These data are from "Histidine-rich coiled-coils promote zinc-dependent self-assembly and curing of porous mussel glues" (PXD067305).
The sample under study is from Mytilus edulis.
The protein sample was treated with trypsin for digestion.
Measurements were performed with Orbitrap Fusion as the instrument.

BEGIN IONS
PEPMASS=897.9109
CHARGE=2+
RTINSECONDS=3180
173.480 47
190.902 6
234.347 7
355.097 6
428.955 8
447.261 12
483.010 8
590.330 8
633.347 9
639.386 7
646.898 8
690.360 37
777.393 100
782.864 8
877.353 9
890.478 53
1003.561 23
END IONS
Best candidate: none found
Measured neutral mass: 1793.807 Da